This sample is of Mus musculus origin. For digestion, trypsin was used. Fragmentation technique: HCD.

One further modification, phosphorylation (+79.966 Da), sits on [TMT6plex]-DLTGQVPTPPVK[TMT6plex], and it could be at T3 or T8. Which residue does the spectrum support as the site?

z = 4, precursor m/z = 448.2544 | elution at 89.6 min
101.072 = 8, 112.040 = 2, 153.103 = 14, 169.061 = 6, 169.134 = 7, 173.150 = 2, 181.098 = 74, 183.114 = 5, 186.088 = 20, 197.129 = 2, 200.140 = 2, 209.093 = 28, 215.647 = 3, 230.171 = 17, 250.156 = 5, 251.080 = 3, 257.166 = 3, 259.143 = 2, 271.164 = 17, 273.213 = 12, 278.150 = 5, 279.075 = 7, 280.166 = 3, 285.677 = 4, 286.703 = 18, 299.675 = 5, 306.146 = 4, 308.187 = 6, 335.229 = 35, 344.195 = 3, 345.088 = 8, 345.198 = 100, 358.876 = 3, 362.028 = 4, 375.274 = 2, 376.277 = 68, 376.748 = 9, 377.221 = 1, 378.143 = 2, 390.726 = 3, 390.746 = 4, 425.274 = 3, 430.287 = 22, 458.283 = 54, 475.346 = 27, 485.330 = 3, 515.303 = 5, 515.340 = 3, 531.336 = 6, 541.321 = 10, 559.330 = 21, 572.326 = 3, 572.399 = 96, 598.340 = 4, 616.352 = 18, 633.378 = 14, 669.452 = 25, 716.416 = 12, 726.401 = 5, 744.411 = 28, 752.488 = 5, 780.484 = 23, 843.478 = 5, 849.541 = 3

b3 at 559.330, b4 at 616.352 and b5 at 744.411 can be explained by T8 but not by T3. It sits on T8: [TMT6plex]-DLTGQVPT[Phospho]PPVK[TMT6plex].

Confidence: confident
Peak identities: {"imm Q": 101.072, "internal-VP-CO": 169.134, "internal-GQ": 186.088, "internal-VP": 197.129, "intact tag": 230.171, "internal-PT[Phospho]-CO": 251.080, "internal-PT[Phospho]": 279.075, "y3 2+": 286.703, "y4 2+": 335.229, "b1": 345.198, "y1": 376.277, "y5-H3PO4 2+": 376.748, "internal-VPT[Phospho]": 378.143, "y6-H3PO4 2+": 425.274, "a2": 430.287, "b2": 458.283, "y2": 475.346, "a3": 531.336, "b3-H2O": 541.321, "b3": 559.330, "y3": 572.399, "b4-H2O": 598.340, "b4": 616.352, "y4": 669.452, "a5": 716.416, "b5-H2O": 726.401, "b5": 744.411, "y5-H3PO4": 752.488, "b6": 843.478, "y6-H3PO4": 849.541}